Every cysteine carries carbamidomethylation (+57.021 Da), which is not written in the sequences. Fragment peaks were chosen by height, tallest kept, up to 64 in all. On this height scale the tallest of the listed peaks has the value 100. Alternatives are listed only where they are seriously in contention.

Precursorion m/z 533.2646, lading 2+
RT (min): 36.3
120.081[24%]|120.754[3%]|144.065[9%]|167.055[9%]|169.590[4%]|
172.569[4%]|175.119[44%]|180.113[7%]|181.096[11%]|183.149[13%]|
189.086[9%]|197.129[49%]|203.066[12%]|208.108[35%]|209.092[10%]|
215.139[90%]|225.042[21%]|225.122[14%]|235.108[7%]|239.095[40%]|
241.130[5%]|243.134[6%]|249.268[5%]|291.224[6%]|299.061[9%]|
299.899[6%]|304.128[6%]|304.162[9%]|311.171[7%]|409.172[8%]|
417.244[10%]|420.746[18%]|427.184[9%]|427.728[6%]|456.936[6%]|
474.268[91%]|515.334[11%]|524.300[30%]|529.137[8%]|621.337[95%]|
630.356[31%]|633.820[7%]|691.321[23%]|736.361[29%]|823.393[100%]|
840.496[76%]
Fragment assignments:
y1	175.119
y2	304.162
y3	417.244
y4	474.268
y5	621.337
y5++	311.171
y6	736.361
y7	823.393
b2	243.134
b2-H2O	225.122
b4-H2O	427.184
a2	215.139
internal-SD	203.066
imm(F)	120.081
Top candidate: Q[Deamidated]LSDFGLER (very strong, 99%)
Modified residues: deamidation on Q1; Formula: C46H72N12O17; Precursor error: +0.8 ppm; Matched intensity: 52%; Protein: Spindle and kinetochore-associated protein 3 (SKA3, Q8IX90); Species: Homo sapiens; Observed mass: 1064.515 Da; Order taken from the database: Q1-L2

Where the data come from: The sample was sourced from Homo sapiens. Fragmentation used: HCD.